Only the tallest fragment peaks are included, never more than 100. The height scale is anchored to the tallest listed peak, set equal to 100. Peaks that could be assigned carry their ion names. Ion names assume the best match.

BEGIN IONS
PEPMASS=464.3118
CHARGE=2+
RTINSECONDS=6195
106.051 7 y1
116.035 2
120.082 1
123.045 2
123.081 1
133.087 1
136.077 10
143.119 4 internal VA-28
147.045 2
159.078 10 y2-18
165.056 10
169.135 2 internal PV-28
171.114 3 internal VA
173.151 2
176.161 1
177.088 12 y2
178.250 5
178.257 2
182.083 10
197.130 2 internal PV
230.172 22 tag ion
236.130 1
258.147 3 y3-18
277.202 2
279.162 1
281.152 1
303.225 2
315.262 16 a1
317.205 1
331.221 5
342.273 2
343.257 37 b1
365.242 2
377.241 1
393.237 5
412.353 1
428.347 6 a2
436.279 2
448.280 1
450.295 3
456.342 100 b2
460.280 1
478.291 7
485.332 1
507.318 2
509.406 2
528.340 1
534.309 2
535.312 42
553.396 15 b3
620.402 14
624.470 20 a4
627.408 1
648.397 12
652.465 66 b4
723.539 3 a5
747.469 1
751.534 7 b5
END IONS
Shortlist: {"[TMT6plex]-IIPVVAS": 0.98}
Modifications: a TMT 6/10/11-plex tag on the N-terminus; Elemental formula: C41[13C]4H79N8[15N]O11; Share of listed intensity explained: 67%; Cleavages seen: 6 of 6; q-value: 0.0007; Species: Desulfitobacterium hafniense; Precursor neutral mass: 926.609 Da; Residues whose order the peaks leave open: none

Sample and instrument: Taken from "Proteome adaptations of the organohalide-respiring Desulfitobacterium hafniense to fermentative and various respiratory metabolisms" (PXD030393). The sample is from Desulfitobacterium hafniense DCB-2. Recorded for this sample: strain: DCB-2; material: cells; extract: OFF-Gel peptide fraction; fraction: 06. The proteins were cleaved with trypsin. Which instrument and fragmentation? Orbitrap Fusion Lumos and HCD.